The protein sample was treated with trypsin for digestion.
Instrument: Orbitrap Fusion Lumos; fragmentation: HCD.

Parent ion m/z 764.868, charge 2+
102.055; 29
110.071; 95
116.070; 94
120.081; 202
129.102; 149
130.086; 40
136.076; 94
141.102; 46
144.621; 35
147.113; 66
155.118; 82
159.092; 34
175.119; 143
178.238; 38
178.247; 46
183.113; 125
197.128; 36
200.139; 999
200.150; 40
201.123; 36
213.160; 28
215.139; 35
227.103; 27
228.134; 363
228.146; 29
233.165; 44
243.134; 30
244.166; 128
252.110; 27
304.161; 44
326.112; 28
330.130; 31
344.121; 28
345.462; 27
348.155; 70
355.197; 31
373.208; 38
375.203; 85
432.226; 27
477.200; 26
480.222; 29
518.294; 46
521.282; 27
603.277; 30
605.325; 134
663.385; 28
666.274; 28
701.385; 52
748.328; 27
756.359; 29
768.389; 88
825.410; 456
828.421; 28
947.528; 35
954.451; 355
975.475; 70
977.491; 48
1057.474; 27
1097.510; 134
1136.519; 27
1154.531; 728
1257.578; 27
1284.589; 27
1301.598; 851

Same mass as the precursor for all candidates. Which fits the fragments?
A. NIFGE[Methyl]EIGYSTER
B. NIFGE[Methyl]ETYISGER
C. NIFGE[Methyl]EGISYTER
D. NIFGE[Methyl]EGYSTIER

D: NIFGE[Methyl]EGYSTIER. The number of matched b and y ions is 10 for A, 10 for B, 11 for C and 13 for D.

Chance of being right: 90%
Fragment matches: 175.119 -> y1+, 304.161 -> y2+, 518.294 -> y4+, 605.325 -> y5+, 768.389 -> y6+, 825.410 -> y7+, 954.451 -> y8+, 1097.510 -> y9+, 1154.531 -> y10+, 1301.598 -> y11+, 228.134 -> b2+, 375.203 -> b3+, 432.226 -> b4+, 1136.519 -> y10-H2O+, 200.139 -> a2+, 756.359 -> precursor-NH3++, 197.128 -> internal-TI-H2O, 215.139 -> internal-TI, 243.134 -> internal-IE, 330.130 -> internal-GE[Methyl]E, 348.155 -> internal-FGE[Methyl], 477.200 -> internal-FGE[Methyl]E, 102.055 -> imm E, 120.081 -> imm F, 136.076 -> imm Y